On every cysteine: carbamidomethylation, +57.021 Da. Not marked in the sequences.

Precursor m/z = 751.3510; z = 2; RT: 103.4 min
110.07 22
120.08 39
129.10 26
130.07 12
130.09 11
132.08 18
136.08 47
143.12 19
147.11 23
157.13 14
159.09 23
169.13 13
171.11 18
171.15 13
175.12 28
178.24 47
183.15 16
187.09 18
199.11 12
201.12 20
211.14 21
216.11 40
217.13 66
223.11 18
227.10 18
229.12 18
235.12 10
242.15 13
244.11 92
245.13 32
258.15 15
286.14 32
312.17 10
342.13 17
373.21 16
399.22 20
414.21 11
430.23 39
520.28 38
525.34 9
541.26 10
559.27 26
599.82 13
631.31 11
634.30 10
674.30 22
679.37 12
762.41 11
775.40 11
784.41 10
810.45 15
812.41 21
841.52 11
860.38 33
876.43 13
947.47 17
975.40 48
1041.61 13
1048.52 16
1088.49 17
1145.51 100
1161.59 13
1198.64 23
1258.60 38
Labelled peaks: y(10) at 1145.51 | b(2) at 244.11 | y(8) at 975.40 | a(2) at 216.11 | y(4) at 430.23 | y(11) at 1258.60 | y(7) at 860.38 | int(GLD) at 286.14 | y(5) at 559.27 | y(1)-H2O at 129.10 | imm. W at 159.09 | y(1) at 147.11 | y(6) at 674.30 | int(LGLD) at 399.22 | y(9) at 1088.49 | y(3) at 373.21 | y(2)-H2O at 258.15 | y(1)-NH3 at 130.09 | b(4) at 414.21 | y(5)-H2O at 541.26
ID: GWLGLDWDEGPEK (99%)
Mods: none; Chemical formula: C69H96N16O22; Calculated monoisotopic mass: 1500.6885 Da; Intensity explained: 43%; Bonds covered: 10 of 12; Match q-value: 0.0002

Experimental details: Organism of origin: Moorella thermoacetica ATCC 39073. Conditions of this sample: strain: ATCC 39073. The proteins were cleaved with trypsin. Acquisition details: instrument Orbitrap Fusion Lumos, fragmentation HCD.